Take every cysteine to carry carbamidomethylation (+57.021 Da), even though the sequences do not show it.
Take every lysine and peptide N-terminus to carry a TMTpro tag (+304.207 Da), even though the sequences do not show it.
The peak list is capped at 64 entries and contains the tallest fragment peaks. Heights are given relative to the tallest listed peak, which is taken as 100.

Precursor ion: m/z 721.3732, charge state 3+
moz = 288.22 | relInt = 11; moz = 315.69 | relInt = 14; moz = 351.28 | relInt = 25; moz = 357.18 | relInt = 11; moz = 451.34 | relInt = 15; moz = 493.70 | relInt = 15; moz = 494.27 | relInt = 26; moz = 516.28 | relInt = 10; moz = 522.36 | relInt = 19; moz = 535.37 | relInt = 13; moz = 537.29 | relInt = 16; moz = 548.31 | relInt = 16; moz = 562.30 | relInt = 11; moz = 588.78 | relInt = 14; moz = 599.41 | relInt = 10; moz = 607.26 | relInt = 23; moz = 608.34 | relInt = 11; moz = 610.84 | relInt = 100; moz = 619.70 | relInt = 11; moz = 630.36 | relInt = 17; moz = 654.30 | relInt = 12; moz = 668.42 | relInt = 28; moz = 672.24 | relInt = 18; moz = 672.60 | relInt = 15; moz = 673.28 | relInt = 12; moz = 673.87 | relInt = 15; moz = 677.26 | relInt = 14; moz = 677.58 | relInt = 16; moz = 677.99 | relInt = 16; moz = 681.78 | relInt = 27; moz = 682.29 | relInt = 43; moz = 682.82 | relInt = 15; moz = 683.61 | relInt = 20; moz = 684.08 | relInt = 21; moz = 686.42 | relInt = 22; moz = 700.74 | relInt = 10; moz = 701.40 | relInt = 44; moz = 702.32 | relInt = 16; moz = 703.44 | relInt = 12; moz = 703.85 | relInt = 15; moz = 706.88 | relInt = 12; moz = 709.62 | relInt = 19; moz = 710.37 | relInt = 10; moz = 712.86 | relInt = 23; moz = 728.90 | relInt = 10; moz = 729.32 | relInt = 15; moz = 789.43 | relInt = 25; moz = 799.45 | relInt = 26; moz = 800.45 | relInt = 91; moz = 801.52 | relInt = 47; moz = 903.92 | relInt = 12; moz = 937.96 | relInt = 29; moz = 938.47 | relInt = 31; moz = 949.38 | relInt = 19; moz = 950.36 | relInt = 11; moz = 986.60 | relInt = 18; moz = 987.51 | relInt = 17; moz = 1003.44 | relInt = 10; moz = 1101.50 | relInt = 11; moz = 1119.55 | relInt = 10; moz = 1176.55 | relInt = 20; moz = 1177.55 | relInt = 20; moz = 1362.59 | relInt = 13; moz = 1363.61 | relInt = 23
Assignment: PNNAVWGGLNEVLHSHN (confidence 99%)
Modifications: only the fixed ones
Chemical formula: C89[13C]7H145N27[15N]2O28
Error: -0.5 ppm
Explained intensity: 38%
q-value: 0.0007
Source protein: 2,3,4,5-tetrahydropyridine-2,6-dicarboxylate N-succinyltransferase (dapD, A0A291Q5Z2)
Taxon: Streptomyces formicae
Precursor neutral mass: 2161.098 Da
Assigned peaks:
moz = 288.22 | relInt = 11 | label = ?; moz = 315.69 | relInt = 14 | label = ?; moz = 351.28 | relInt = 25 | label = ?; moz = 357.18 | relInt = 11 | label = y3; moz = 451.34 | relInt = 15 | label = ?; moz = 493.70 | relInt = 15 | label = ?; moz = 494.27 | relInt = 26 | label = y4; moz = 516.28 | relInt = 10 | label = b2; moz = 522.36 | relInt = 19 | label = ?; moz = 535.37 | relInt = 13 | label = ?; moz = 537.29 | relInt = 16 | label = ?; moz = 548.31 | relInt = 16 | label = ?; moz = 562.30 | relInt = 11 | label = ?; moz = 588.78 | relInt = 14 | label = y11++; moz = 599.41 | relInt = 10 | label = ?; moz = 607.26 | relInt = 23 | label = y5; moz = 608.34 | relInt = 11 | label = y5 iso1; moz = 610.84 | relInt = 100 | label = ?; moz = 619.70 | relInt = 11 | label = ?; moz = 630.36 | relInt = 17 | label = b3; moz = 654.30 | relInt = 12 | label = ?; moz = 668.42 | relInt = 28 | label = ?; moz = 672.24 | relInt = 18 | label = ?; moz = 672.60 | relInt = 15 | label = ?; moz = 673.28 | relInt = 12 | label = ?; moz = 673.87 | relInt = 15 | label = ?; moz = 677.26 | relInt = 14 | label = ?; moz = 677.58 | relInt = 16 | label = ?; moz = 677.99 | relInt = 16 | label = ?; moz = 681.78 | relInt = 27 | label = ?; moz = 682.29 | relInt = 43 | label = y12++; moz = 682.82 | relInt = 15 | label = ?; moz = 683.61 | relInt = 20 | label = ?; moz = 684.08 | relInt = 21 | label = ?; moz = 686.42 | relInt = 22 | label = ?; moz = 700.74 | relInt = 10 | label = ?; moz = 701.40 | relInt = 44 | label = b4; moz = 702.32 | relInt = 16 | label = b4 iso1; moz = 703.44 | relInt = 12 | label = ?; moz = 703.85 | relInt = 15 | label = ?; moz = 706.88 | relInt = 12 | label = ?; moz = 709.62 | relInt = 19 | label = ?; moz = 710.37 | relInt = 10 | label = ?; moz = 712.86 | relInt = 23 | label = ?; moz = 728.90 | relInt = 10 | label = ?; moz = 729.32 | relInt = 15 | label = b11++; moz = 789.43 | relInt = 25 | label = ?; moz = 799.45 | relInt = 26 | label = ?; moz = 800.45 | relInt = 91 | label = b5; moz = 801.52 | relInt = 47 | label = b5 iso1; moz = 903.92 | relInt = 12 | label = b14++; moz = 937.96 | relInt = 29 | label = b15-H2O++; moz = 938.47 | relInt = 31 | label = ?; moz = 949.38 | relInt = 19 | label = y8; moz = 950.36 | relInt = 11 | label = y8 iso1; moz = 986.60 | relInt = 18 | label = b6; moz = 987.51 | relInt = 17 | label = ?; moz = 1003.44 | relInt = 10 | label = ?; moz = 1101.50 | relInt = 11 | label = ?; moz = 1119.55 | relInt = 10 | label = y10; moz = 1176.55 | relInt = 20 | label = y11; moz = 1177.55 | relInt = 20 | label = ?; moz = 1362.59 | relInt = 13 | label = y12; moz = 1363.61 | relInt = 23 | label = ?

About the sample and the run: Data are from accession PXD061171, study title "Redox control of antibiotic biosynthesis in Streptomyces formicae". The material is from Streptomyces formicae. Sample details: material: whole-cell biomass; medium: SFM agar; time: 5 days growth. Enzymatic digestion was performed using trypsin. Run on Orbitrap Eclipse, fragmented with CID. Fragment tolerance: 0.5 m/z.